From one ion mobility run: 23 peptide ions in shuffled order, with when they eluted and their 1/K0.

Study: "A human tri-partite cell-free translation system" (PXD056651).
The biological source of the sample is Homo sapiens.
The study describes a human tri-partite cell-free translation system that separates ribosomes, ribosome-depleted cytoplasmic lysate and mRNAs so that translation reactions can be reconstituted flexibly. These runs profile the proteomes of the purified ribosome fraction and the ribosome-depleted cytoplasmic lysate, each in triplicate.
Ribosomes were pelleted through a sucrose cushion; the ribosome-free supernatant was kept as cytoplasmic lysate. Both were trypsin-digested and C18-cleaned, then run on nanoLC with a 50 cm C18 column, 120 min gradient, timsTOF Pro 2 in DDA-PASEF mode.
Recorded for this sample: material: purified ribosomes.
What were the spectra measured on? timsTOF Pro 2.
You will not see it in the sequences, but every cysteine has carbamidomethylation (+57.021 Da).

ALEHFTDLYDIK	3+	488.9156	68.8	0.791
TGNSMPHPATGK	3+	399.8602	12.2	0.725
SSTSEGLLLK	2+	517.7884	44.4	0.843
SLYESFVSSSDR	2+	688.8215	59.4	0.958
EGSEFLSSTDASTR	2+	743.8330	40.4	0.989
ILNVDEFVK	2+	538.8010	73.8	0.882
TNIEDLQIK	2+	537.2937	52.0	0.862
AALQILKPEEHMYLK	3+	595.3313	62.4	0.863
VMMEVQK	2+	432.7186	26.1	0.764
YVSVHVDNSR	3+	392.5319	20.6	0.739
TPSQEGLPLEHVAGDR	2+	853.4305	49.0	1.063
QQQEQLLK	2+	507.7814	23.0	0.860
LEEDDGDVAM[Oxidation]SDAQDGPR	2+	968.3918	29.6	1.083
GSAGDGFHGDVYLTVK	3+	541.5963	54.3	0.805
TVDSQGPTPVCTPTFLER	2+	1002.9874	72.5	1.145
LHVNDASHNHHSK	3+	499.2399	7.4	0.772
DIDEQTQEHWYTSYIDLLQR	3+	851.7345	98.4	0.948
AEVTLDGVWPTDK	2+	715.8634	74.8	0.983
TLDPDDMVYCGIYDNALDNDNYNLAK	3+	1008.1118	97.3	1.067
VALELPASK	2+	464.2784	53.3	0.786
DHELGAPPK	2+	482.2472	16.2	0.815
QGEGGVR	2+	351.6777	7.7	0.676
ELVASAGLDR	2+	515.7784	40.6	0.841